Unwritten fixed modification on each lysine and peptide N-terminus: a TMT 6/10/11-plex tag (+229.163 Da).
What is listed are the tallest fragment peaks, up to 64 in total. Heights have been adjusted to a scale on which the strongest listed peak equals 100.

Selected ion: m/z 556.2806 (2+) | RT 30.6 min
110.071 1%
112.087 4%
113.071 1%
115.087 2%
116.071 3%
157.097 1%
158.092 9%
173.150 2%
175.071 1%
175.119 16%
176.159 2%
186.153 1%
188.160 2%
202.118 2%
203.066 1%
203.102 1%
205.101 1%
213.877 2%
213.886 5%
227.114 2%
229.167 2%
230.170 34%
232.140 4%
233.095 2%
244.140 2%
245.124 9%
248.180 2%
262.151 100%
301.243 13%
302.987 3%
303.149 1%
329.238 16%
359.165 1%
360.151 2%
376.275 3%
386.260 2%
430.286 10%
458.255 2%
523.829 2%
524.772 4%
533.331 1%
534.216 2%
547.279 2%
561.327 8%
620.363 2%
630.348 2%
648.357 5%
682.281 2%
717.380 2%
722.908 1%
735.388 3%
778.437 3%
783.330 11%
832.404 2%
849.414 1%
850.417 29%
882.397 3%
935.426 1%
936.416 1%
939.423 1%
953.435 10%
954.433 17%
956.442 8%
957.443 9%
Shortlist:
  VTMSSDSR (high, 99%)
Formula: C41[13C]4H79N12[15N]O17S
Calculated mass: 1110.5542 Da
Error: -6.8 ppm
Explained intensity: 73%
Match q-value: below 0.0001
Measured neutral mass: 1110.547 Da
Residues the ladder does not order: none
Annotated peaks:
110.071 1% n/a
112.087 4% immonium R-17
113.071 1% n/a
115.087 2% n/a
116.071 3% n/a
157.097 1% n/a
158.092 9% y1-17
173.150 2% n/a
175.071 1% internal SS
175.119 16% y1
176.159 2% n/a
186.153 1% n/a
188.160 2% n/a
202.118 2% n/a
203.066 1% internal SD
203.102 1% n/a
205.101 1% internal TM-28
213.877 2% n/a
213.886 5% n/a
227.114 2% n/a
229.167 2% n/a
230.170 34% whole tag
232.140 4% n/a
233.095 2% internal TM
244.140 2% y2-18
245.124 9% y2-17
248.180 2% n/a
262.151 100% y2
301.243 13% a1
302.987 3% n/a
303.149 1% n/a
329.238 16% b1
359.165 1% y3-18
360.151 2% y3-17
376.275 3% n/a
386.260 2% n/a
430.286 10% b2
458.255 2% n/a
523.829 2% n/a
524.772 4% n/a
533.331 1% a3
534.216 2% y5-17
547.279 2% precursor-18(2+)
561.327 8% b3
620.363 2% a4
630.348 2% b4-18
648.357 5% b4
682.281 2% y6
717.380 2% b5-18
722.908 1% n/a
735.388 3% b5
778.437 3% n/a
783.330 11% y7
832.404 2% b6-18
849.414 1% n/a
850.417 29% b6
882.397 3% n/a
935.426 1% n/a
936.416 1% n/a
939.423 1% n/a
953.435 10% n/a
954.433 17% n/a
956.442 8% n/a
957.443 9% n/a

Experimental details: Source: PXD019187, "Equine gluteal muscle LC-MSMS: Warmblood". The sample originates from Equus caballus. Sample conditions: strain: Warmblood; material: gluteus medius muscle; mixed groups: myofibrillar myopathy and control horses in one TMT10 set; extract: RIPA buffer protein extract, tryptic peptides. Proteins were digested with trypsin. Acquisition instrument: Q Exactive HF.